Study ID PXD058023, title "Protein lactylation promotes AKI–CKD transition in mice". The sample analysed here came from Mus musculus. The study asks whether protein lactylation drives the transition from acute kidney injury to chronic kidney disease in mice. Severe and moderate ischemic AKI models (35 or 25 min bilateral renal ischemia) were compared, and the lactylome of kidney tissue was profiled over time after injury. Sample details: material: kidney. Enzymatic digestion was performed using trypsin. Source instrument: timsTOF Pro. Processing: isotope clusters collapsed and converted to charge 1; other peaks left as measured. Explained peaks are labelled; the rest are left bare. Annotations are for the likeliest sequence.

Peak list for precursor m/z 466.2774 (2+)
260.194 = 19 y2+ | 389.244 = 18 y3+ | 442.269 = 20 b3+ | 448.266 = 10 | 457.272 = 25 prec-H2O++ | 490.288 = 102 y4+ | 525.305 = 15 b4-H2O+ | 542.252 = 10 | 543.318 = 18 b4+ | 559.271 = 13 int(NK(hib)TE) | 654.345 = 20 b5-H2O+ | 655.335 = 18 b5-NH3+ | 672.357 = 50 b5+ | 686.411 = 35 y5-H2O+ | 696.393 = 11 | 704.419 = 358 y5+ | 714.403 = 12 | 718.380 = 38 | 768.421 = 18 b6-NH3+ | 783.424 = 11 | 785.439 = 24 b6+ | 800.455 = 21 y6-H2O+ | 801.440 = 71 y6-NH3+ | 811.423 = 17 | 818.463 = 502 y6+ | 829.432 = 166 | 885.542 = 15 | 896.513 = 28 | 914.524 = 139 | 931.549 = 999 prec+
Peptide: LNK(hib)TELK [0.90]
Mods: hydroxyisobutyrylation on K3; Molecular formula: C41H74N10O14; Cleavages seen: 6 of 6; Taxon: Mus musculus; Neutral mass: 930.540 Da